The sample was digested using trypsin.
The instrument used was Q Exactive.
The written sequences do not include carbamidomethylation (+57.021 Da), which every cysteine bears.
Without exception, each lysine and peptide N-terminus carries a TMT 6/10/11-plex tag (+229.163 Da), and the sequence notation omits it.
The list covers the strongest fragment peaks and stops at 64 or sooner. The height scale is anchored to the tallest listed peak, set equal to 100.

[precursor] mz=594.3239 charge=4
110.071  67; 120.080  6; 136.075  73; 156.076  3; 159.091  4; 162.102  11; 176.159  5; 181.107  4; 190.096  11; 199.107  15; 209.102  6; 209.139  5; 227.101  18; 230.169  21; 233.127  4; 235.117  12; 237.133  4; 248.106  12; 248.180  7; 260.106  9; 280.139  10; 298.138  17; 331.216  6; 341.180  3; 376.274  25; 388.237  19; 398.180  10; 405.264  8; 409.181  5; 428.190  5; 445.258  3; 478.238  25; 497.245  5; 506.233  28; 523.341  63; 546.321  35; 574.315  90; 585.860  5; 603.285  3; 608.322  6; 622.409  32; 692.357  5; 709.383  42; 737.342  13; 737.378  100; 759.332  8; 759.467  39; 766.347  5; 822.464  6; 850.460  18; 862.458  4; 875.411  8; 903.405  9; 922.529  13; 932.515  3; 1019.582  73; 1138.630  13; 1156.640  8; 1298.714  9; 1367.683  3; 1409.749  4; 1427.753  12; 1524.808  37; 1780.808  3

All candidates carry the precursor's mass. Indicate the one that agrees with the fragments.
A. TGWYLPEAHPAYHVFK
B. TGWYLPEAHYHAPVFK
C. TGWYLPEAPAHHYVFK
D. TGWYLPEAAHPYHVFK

D, sequence TGWYLPEAAHPYHVFK.

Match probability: 99%
Peaks accounted for:
110.071 → immonium H
120.080 → immonium F
136.075 → immonium Y
159.091 → immonium W
181.107 → AH-CO internal
199.107 → PE-CO internal
209.102 → AH internal
209.139 → HV-CO internal
227.101 → PE internal
230.169 → tag ion
235.117 → HP internal
237.133 → HV internal
280.139 → AAH internal
298.138 → PEA internal
331.216 → b(1)
376.274 → y(1)
388.237 → b(2)
398.180 → HPY internal
409.181 → EAAH internal
497.245 → PYHV internal
506.233 → PEAAH internal
523.341 → y(2)
546.321 → a(3)
574.315 → b(3)
603.285 → PEAAHP internal
622.409 → y(3)
709.383 → a(4)
737.378 → b(4)
759.467 → y(4)
822.464 → a(5)
850.460 → b(5)
922.529 → y(5)
1019.582 → y(6)
1156.640 → y(7)
1298.714 → y(9)
1409.749 → y(10)-H2O
1427.753 → y(10)
1524.808 → y(11)